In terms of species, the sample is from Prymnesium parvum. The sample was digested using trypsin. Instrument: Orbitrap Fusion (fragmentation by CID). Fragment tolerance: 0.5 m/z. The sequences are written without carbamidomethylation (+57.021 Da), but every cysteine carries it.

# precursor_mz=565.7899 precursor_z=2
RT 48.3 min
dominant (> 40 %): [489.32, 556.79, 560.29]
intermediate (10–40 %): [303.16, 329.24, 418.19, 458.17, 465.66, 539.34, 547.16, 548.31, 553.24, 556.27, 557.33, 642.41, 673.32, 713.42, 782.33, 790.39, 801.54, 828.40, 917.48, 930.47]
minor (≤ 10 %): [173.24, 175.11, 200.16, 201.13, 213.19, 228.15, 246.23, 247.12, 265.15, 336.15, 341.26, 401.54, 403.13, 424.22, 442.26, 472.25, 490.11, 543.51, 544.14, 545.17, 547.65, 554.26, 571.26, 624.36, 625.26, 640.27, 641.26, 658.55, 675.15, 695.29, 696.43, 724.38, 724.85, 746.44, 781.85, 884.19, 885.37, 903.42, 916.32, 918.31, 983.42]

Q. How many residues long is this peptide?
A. The peptide is 10 residues long.

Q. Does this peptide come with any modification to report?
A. Modifications to report: none.

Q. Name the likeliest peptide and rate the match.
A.
#1 SIEQLAADQR | 99%

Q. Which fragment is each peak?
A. [(173.24, "a2"), (175.11, "y1"), (201.13, "b2"), (303.16, "y2"), (418.19, "y3"), (458.17, "b4"), (465.66, "y8^2"), (472.25, "y4-NH3"), (489.32, "y4"), (553.24, "b5-H2O"), (556.79, "precursor-H2O^2"), (560.29, "y5"), (571.26, "b5"), (624.36, "b6-H2O"), (642.41, "b6"), (673.32, "y6"), (695.29, "b7-H2O"), (713.42, "b7"), (801.54, "y7"), (828.40, "b8"), (930.47, "y8")]